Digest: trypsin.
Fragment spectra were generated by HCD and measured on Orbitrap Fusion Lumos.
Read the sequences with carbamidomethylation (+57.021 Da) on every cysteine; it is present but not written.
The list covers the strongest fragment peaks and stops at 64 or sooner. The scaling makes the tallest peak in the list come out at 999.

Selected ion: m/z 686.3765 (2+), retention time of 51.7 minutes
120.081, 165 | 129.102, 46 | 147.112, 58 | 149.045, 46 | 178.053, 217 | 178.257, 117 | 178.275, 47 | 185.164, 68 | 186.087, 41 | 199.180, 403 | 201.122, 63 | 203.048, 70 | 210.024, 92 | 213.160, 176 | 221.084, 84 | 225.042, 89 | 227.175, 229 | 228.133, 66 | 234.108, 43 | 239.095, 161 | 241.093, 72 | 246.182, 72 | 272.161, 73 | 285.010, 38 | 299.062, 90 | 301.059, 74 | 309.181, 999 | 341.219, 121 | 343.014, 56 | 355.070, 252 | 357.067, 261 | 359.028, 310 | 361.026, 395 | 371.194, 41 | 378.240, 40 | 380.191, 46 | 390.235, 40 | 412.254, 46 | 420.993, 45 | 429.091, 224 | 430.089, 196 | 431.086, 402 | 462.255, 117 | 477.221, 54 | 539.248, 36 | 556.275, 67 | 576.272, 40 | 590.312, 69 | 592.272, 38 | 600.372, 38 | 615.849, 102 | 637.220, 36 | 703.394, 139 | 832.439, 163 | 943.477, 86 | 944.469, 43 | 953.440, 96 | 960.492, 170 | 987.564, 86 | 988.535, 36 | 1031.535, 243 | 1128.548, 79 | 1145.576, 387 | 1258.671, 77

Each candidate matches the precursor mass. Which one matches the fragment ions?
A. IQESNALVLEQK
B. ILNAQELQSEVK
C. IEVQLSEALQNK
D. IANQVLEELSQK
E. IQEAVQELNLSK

B

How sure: 0.99
Labelled peaks: 129.10 (y1-H2O+) | 147.11 (y1+) | 199.18 (a2+) | 227.18 (b2+) | 246.18 (y2+) | 341.22 (b3+) | 371.19 (internal QEL) | 412.25 (b4+) | 462.26 (y4+) | 590.31 (y5+) | 703.39 (y6+) | 832.44 (y7+) | 943.48 (y8-NH3+) | 960.49 (y8+) | 1031.54 (y9+) | 1128.55 (y10-NH3+) | 1145.58 (y10+) | 1258.67 (y11+)